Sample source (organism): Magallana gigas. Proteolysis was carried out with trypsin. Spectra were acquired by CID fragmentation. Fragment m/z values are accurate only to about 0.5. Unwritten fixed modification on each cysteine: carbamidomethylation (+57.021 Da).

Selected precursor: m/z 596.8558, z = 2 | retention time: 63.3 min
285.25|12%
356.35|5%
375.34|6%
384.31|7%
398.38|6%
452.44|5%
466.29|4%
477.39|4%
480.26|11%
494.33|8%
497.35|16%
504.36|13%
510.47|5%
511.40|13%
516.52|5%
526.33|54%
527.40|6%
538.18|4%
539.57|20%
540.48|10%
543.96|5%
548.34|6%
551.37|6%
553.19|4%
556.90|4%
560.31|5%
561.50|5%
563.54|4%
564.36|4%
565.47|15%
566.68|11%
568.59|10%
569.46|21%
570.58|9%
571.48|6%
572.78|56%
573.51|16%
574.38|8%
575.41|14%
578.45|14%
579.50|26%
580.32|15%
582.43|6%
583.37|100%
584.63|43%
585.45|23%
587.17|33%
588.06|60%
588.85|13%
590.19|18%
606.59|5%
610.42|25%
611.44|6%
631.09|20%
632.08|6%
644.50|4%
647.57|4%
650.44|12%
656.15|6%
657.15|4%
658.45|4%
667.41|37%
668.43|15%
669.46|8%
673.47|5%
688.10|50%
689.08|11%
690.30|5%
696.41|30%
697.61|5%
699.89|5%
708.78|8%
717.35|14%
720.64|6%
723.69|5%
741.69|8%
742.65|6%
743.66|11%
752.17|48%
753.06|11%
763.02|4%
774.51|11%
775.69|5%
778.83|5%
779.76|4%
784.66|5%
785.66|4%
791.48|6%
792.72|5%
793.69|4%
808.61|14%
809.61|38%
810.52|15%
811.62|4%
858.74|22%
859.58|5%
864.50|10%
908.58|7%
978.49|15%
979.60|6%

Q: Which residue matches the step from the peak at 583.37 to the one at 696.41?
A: Peak-to-peak difference 113.04; matches leucine or isoleucine (L/I), residue mass 113.08.

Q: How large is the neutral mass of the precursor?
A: Subtract 1.00728 from the m/z and multiply the result by 2: 1191.697 Da.

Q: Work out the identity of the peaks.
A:
y6 526.33
y7 +G 583.37
y8 +L 696.41
y9 +L 809.61
y10 +V 908.58
b3 +VNA 285.25
b4 +V 384.31
b5 +L 497.35
b6 +L 610.42
b7 +G 667.41
b5-NH3 480.26
b7-NH3 650.44
a4 356.35
a6 582.43
prec-H2O^2 588.06
y6+i 527.40
b6+i 611.44
b7+i 668.43
y9+i 810.52

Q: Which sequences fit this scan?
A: VNAVLLGPPGAGK 0.99

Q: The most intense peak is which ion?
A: m/z 583.37 = y7; the last 7 residues (GPPGAGK), charge 1+.